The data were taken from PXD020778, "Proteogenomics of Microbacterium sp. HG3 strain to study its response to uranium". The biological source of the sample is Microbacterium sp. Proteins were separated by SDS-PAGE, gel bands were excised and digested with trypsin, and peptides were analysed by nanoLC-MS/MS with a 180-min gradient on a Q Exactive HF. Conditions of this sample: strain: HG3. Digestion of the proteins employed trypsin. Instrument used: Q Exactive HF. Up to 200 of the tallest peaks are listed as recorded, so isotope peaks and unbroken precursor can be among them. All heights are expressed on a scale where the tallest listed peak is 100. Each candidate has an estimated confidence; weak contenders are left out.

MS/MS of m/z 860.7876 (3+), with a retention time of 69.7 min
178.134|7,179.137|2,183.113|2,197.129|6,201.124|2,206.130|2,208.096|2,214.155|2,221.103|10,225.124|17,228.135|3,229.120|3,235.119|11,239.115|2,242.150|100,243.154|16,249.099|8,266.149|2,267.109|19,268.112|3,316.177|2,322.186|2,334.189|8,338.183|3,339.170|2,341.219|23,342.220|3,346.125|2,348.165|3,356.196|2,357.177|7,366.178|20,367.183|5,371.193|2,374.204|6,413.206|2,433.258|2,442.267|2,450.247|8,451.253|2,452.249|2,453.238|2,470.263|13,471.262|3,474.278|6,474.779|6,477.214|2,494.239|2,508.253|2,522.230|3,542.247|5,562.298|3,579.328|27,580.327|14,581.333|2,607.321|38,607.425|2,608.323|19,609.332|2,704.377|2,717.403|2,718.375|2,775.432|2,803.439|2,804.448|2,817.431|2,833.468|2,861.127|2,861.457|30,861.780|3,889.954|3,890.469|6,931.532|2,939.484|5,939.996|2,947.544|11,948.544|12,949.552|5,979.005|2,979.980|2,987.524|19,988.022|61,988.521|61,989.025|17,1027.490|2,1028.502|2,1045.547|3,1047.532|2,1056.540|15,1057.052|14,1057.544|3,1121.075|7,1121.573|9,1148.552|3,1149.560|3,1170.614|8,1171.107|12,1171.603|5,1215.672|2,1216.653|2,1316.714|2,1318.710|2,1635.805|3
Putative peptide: LQVEHPVSEEVTGIDLVREQFR
Match confidence: moderate
Also possible: LQVEHPVSEEVTGLDLVREQFR (very weak)
Precursor neutral mass: 2579.341 Da
Assigned peaks for the leading candidate: 322.186 (y2) | 450.247 (y3) | 947.544 (y7) | 474.278 (y7++) | 987.524 (y17++) | 242.150 (b2) | 341.219 (b3) | 470.263 (b4) | 607.321 (b5) | 704.377 (b6) | 803.439 (b7) | 890.469 (b8) | 1148.552 (b10) | 718.375 (y5-NH3) | 817.431 (y6-NH3) | 1045.547 (y8-NH3) | 579.328 (y9-H2O++) | 1215.672 (y10-NH3) | 1316.714 (y11-NH3) | 979.005 (y17-NH3++) | 1047.532 (y18-NH3++) | 225.124 (b2-NH3) | 452.249 (b4-H2O) | 453.238 (b4-NH3) | 1121.075 (b20-H2O++) | 214.155 (a2) | 442.267 (a4) | 183.113 (int VT-H2O) | 197.129 (int PV) | 201.124 (int VT) | 228.135 (int QV) | 229.120 (int VE) | 235.119 (int HP) | 239.115 (int EH-CO) | 249.099 (int EH-H2O) | 267.109 (int EH) | 334.189 (int HPV) | 346.125 (int SEE) | 348.165 (int VEH-H2O) | 357.177 (int QVE) | 366.178 (int VEH) | 413.206 (int PVSE) | 494.239 (int QVEH) | 542.247 (int PVSEE) | 243.154 (b2 isotope) | 268.112 (int EH isotope) | 342.220 (b3 isotope) | 367.183 (int VEH isotope) | 451.253 (y3 isotope) | 471.262 (b4 isotope) | 474.779 (y7++ isotope) | 608.323 (b5 isotope) | 609.332 (b5 2nd isotope) | 804.448 (b7 isotope) | 948.544 (y7 isotope) | 949.552 (y7 2nd isotope) | 1121.573 (b20-H2O++ isotope) | 1149.560 (b10 isotope)